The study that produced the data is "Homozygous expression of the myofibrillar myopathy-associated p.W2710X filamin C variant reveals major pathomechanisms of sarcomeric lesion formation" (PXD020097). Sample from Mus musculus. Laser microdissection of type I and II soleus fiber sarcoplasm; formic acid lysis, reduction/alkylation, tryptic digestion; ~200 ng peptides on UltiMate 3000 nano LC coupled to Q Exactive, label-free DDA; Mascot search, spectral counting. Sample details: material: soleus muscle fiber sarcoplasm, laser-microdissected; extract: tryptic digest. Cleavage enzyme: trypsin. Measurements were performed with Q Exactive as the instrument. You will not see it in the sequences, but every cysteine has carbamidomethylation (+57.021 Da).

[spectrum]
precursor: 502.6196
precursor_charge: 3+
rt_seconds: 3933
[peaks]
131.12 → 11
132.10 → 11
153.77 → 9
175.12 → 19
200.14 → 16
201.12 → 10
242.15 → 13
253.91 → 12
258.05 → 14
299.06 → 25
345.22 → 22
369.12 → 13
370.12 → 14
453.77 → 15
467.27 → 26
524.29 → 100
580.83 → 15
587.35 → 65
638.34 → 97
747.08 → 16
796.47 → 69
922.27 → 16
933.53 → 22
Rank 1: IQVRLGEHNIDVL
Chance of being right: 75%
Also possible: LQVRLGEHNIDVL (prob. 25%)
The I/L forms fit the peaks equally well.
Fragment ions, assuming the first: 132.10: y1, 242.15: b2, 796.47: b7, 933.53: b8, 467.27: b8 2+, 524.29: b9 2+, 580.83: b10 2+, 638.34: b11 2+